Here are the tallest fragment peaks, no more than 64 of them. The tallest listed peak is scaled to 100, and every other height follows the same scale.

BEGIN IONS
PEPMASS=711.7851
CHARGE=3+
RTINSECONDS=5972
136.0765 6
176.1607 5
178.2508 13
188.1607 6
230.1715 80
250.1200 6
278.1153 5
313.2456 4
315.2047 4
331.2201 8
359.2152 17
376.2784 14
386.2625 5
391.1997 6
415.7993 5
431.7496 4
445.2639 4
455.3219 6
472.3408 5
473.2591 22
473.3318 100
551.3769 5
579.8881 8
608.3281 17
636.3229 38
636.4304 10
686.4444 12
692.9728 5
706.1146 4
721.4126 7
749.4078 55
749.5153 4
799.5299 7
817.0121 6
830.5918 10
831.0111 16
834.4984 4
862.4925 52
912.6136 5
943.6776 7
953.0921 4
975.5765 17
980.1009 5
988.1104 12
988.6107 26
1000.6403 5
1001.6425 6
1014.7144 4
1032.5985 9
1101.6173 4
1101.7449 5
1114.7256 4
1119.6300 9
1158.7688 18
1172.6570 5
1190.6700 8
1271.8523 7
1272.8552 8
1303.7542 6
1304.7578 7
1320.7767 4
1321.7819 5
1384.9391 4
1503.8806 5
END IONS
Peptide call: (+229.16)-ENYLLLGSALK(+229.16)PK(+229.16)
Probability: 0.99
Mods: a TMT 6/10/11-plex tag on the N-terminus, a TMT 6/10/11-plex tag on K11 and a TMT 6/10/11-plex tag on K13 | Molecular formula: C91[13C]12H172N19[15N]3O25 | Monoisotopic mass: 2132.3178 Da | Source protein: FAD dependent oxidoreductase (Dhaf_4237, B8FUH4) | Position in protein: 211-223 | Protein's organism: Desulfitobacterium hafniense
Assignments:
immonium Y: 136.0765
cleaved tag: 230.1715
NY-CO internal: 250.1200
NY internal: 278.1153
a1: 331.2201
b1: 359.2152
y1: 376.2784
NYL internal: 391.1997
y3++: 415.7993
a2: 445.2639
y2-H2O: 455.3219
y4++: 472.3408
b2: 473.2591
y2: 473.3318
y6++: 551.3769
y7++: 579.8881
a3: 608.3281
b3: 636.3229
y8++: 636.4304
y9++: 692.9728
prec-NH3+++: 706.1146
a4: 721.4126
b4: 749.4078
y10++: 749.5153
y3: 830.5918
b11++: 831.0111
a5: 834.4984
b5: 862.4925
y4: 943.6776
b6: 975.5765
y5: 1014.7144
b7: 1032.5985
b8-H2O: 1101.6173
y6: 1101.7449
b8: 1119.6300
y7: 1158.7688
b9-H2O: 1172.6570
b9: 1190.6700
y8: 1271.8523
y8 isotope: 1272.8552
b10: 1303.7542
b10 isotope: 1304.7578
y9: 1384.9391

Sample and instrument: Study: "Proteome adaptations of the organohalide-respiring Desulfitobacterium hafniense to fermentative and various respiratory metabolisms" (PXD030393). organism=Desulfitobacterium hafniense DCB-2. Experimental condition: strain: DCB-2; material: cells; extract: OFF-Gel peptide fraction; fraction: 11. Digest: trypsin. Fragmentation: HCD; instrument: Orbitrap Fusion Lumos.